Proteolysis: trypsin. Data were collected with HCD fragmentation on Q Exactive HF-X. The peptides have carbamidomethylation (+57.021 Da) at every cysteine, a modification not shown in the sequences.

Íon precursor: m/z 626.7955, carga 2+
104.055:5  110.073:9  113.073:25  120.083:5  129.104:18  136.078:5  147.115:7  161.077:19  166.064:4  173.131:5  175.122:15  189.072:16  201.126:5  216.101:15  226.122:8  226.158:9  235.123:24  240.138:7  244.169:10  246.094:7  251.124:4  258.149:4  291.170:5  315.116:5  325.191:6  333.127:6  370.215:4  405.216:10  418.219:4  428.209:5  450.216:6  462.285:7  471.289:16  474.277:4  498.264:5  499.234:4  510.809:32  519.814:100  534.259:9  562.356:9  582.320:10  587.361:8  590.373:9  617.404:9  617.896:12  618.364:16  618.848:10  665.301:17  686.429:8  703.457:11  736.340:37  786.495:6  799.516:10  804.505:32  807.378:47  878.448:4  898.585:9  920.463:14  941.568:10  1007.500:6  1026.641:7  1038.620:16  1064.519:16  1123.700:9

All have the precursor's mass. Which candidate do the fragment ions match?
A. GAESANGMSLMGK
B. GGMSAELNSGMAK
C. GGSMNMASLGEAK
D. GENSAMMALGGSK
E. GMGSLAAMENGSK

Option E.

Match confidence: secure, 99%
Identified fragments:
104.055: Imm-M
129.104: y1-H2O+
147.115: y1+
161.077: a2+
189.072: b2+
240.138: int(GSL-H2O)
246.094: b3+
258.149: int(GSL)
291.170: y3+
315.116: b4-H2O+
333.127: b4+
405.216: y4+
534.259: y5+
665.301: y6+
736.340: y7+
807.378: y8+
920.463: y9+
1007.500: y10+
1064.519: y11+
Likely co-fragmented peptide: KPQVLVLTPTR/2 at m/z 626.40, with y1+ 175.122, b2+ 226.158, y4+ 474.277, y5+ 587.361, y6+ 686.429, y7+ 799.516, y8+ 898.585, y9+ 1026.641, y10+ 1123.700